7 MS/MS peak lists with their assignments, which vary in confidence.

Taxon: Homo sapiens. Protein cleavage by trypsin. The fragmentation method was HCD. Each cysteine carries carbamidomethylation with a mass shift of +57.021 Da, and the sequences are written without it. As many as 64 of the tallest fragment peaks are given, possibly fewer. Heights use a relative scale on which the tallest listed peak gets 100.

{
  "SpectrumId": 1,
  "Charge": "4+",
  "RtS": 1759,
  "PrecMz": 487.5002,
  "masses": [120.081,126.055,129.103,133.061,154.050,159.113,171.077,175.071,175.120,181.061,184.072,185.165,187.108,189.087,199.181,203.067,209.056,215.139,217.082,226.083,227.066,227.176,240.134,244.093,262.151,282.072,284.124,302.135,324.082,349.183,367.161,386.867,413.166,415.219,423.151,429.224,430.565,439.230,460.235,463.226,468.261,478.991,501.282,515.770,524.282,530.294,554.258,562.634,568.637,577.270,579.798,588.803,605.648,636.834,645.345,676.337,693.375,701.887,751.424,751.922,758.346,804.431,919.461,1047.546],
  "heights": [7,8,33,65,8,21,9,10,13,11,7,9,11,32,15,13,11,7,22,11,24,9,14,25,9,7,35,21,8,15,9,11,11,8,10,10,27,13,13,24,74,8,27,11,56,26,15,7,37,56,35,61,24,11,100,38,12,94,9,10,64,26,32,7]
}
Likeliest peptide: DQDSVLLEKDKVNNSSR
Confidence: very strong, 99%
Ions assigned: 645.345 y11^2 | 701.887 y12^2 | 468.261 y12^3 | 588.803 y10^2 | 524.282 y9^2 | 577.270 y5 | 676.337 y6 | 568.637 y15^3 | 284.124 internal DSV-H2O | 579.798 y10-H2O^2 | 919.461 y8 | 430.565 y11^3 | 501.282 y13^3 | 530.294 y14^3 | 804.431 y7 | 244.093 b2 | 463.226 y4 | 227.066 b2-NH3 | 302.135 internal DSV | 159.113 internal SV-CO | 349.183 y3 | 199.181 internal LL-CO | 203.067 internal DS | 460.235 y8^2 | 175.120 y1 | 693.375 y12-NH3^2 | 187.108 internal SV | 515.770 y9-NH3^2 | 226.083 b2-H2O | 636.834 y11-NH3^2 | 175.071 internal SS | 751.922 y13^2 iso1 | 262.151 y2 | 751.424 y13^2 | 227.176 internal LL | 415.219 internal DSVL

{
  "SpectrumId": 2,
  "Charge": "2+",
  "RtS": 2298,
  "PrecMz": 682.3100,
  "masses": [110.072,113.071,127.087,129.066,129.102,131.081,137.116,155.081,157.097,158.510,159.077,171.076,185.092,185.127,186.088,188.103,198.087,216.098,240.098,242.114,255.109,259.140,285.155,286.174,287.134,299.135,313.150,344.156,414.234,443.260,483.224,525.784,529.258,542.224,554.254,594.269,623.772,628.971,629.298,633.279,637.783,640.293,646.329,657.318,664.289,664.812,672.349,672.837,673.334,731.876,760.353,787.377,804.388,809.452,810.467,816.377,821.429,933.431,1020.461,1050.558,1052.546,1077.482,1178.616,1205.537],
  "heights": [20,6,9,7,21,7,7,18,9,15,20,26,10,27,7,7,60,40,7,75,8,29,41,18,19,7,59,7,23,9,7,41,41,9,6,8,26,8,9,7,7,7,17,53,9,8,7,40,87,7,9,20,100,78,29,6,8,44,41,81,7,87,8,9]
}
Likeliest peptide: (carb)-N(deam)QGSEFQPGSIR
Confidence: very weak, 30%
Next best: (carb)-NQ(deam)GSEFQPGSIR - very weak, 20%; (carb)-NQGSEFQ(deam)PGSIR - very weak, 10%
The doubt is over which residue is modified.
Ions assigned, taking the likeliest candidate: none

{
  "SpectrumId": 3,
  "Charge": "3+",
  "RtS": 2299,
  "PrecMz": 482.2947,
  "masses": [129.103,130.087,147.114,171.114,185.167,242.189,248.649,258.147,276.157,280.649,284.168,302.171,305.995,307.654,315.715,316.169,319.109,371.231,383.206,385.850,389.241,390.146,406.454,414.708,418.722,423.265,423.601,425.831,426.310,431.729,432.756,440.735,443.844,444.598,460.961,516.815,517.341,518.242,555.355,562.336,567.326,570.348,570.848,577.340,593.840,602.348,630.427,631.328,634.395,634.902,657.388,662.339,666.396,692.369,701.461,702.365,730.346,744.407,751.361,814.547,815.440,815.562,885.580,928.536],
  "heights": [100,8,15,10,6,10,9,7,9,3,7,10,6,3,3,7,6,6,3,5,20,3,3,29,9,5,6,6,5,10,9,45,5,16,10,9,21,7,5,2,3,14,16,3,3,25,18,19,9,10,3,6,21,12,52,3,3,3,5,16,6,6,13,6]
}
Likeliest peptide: IKGNM(ox)ALAIKLEK
Confidence: very strong, 99%
Ions assigned: 129.103 y1-H2O | 701.461 y6 | 602.348 y11^2 | 517.341 y4 | 666.396 y12^2 | 389.241 y3 | 631.328 b6 | 630.427 y5 | 444.598 y12^3 | 570.848 y11-CH4SO^2 iso1 | 814.547 y7 | 147.114 y1 | 570.348 y11-CH4SO^2 | 885.580 y8 | 460.961 precursor-CH4SO^3 | 634.902 y12-CH4SO^2 iso1 | 242.189 b2 | 276.157 y2 | 634.395 y12-CH4SO^2 | 516.815 y9^2 | 130.087 y1-NH3 | 258.147 y2-H2O | 316.169 b6^2 | 319.109 internal GNM(ox) | 371.231 y3-H2O | 815.440 b8 | 928.536 b9 | 426.310 internal LAIK | 280.649 b5^2 | 567.326 b6-CH4SO | 315.715 y5^2 | 657.388 y12-H2O^2 | 744.407 b7 | 593.840 y11-NH3^2 | 390.146 internal GNM(ox)A | 307.654 b6-NH3^2

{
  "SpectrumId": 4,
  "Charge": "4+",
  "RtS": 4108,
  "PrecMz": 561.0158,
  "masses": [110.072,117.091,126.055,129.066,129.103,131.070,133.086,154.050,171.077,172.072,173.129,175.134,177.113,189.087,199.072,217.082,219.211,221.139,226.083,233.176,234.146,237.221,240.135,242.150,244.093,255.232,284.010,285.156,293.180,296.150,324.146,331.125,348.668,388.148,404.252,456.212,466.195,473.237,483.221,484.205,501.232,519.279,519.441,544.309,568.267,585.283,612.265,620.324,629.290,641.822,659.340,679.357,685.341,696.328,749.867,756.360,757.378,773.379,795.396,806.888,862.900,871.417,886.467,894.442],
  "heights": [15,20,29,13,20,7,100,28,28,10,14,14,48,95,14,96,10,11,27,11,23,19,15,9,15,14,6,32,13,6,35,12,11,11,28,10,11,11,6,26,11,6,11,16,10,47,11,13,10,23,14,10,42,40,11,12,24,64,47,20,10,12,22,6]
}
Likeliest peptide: SENGLQNESLSSTHHTDGLSK
Confidence: very strong, 99%
Ions assigned: 217.082 b2 | 189.087 a2 | 585.283 y11^2 | 685.341 y13^2 | 285.156 internal NGL | 404.252 y4 | 484.205 b5-NH3 | 234.146 y2 | 641.822 y12^2 | 806.888 y15^2 | 129.103 y1-H2O | 110.072 imm. H | 199.072 b2-H2O | 620.324 y6 | 331.125 b3 | 501.232 b5 | 612.265 b6-NH3 | 473.237 a5 | 388.148 b4 | 749.867 y14^2 | 629.290 b6 | 894.442 y8 | 483.221 b5-H2O | 519.279 y5

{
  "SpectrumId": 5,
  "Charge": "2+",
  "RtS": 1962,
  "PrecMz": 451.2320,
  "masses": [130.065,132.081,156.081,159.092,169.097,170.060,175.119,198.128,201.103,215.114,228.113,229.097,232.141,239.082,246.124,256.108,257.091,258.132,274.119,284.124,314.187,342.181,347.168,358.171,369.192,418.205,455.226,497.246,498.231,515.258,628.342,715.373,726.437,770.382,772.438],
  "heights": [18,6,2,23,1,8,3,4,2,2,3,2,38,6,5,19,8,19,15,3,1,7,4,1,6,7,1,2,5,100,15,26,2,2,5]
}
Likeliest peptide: WSIPADGR
Confidence: very strong, 99%
Ions assigned: 515.258 y5 | 232.141 y2 | 715.373 y7 | 159.092 imm. W | 258.132 y5^2 | 256.108 b2-H2O | 628.342 y6 | 274.119 b2 | 418.205 y4 | 369.192 b3-H2O | 498.231 y5-NH3 | 246.124 a2 | 347.168 y3 | 284.124 internal PAD | 175.119 y1 | 215.114 y2-NH3 | 497.246 y5-H2O | 169.097 internal PA

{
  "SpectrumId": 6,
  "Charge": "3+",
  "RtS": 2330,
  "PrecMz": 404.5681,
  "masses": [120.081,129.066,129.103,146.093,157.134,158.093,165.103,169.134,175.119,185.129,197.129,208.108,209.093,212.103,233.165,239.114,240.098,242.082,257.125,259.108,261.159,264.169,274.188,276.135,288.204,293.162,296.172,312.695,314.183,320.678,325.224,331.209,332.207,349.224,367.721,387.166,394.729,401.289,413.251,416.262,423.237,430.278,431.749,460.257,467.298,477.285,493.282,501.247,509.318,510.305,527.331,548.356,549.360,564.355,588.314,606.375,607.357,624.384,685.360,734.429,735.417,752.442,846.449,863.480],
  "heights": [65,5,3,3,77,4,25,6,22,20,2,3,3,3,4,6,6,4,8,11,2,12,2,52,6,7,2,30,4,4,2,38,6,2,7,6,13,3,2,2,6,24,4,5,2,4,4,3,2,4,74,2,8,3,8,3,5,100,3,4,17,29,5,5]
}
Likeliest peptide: AIFQQPPVGVR
Confidence: very strong, 99%
Ions assigned: 624.384 y6 | 157.134 a2 | 527.331 y5 | 120.081 imm. F | 276.135 internal FQ | 331.209 y3 | 312.695 y6^2 | 752.442 y7 | 430.278 y4 | 175.119 y1 | 185.129 b2 | 735.417 y7-NH3 | 264.169 y5^2 | 588.314 b5 | 257.125 internal QQ | 169.134 internal PV-CO | 460.257 b4 | 863.480 b8-H2O | 607.357 y6-NH3 | 158.093 y1-NH3 | 510.305 y5-NH3 | 233.165 internal IF-CO | 501.247 internal FQQP | 197.129 internal PV | 261.159 internal IF | 413.251 y4-NH3 | 274.188 y2

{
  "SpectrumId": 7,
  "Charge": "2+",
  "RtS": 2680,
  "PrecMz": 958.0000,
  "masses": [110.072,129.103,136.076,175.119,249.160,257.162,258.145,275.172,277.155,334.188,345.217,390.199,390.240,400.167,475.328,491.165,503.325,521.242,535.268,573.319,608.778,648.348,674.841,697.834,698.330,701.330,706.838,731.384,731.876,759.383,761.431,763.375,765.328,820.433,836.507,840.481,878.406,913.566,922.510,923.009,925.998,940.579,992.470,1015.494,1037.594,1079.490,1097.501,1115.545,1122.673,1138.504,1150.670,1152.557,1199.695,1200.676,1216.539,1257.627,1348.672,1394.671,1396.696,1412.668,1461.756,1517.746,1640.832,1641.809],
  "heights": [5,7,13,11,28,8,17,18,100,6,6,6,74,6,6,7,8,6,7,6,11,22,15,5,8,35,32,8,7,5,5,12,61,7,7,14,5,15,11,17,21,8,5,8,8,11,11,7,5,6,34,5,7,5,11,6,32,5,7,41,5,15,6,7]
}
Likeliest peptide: YLILPVHSNIPM(ox)MDQK
Confidence: strong, 95%
Next best: YLILPVHSNIPMM(ox)DQK - very weak, 5%
The doubt is over which residue is modified.
Ions assigned, taking the likeliest candidate: 277.155 b2 | 390.240 b3 | 765.328 y6 | 1412.668 y12 | 701.330 y6-CH4SO | 1150.670 b10 | 1348.672 y12-CH4SO | 706.838 y12^2 | 249.160 a2 | 648.348 internal PVHSNI | 925.998 precursor-CH4SO^2 | 275.172 y2 | 258.145 y2-NH3 | 674.841 y12-CH4SO^2 | 136.076 imm. Y | 763.375 y13^2 | 608.778 y10^2 | 1216.539 y10 | 1079.490 y9 | 257.162 y2-H2O | 503.325 b4 | 1037.594 b9 | 1015.494 y9-CH4SO | 731.384 y13-CH4SO^2 | 698.330 y12-NH3^2 | 129.103 y1-H2O | 535.268 internal PVHSN | 491.165 internal PM(ox)MD | 836.507 b7 | 390.199 y3 | 1640.832 b14 | 475.328 a4 | 521.242 y4 | 334.188 internal PVH | 1152.557 y10-CH4SO | 992.470 y8 | 1122.673 a10 | 110.072 imm. H | 1394.671 y12-H2O | 1461.756 y13-CH4SO | 697.834 y12-H2O^2 | 878.406 y7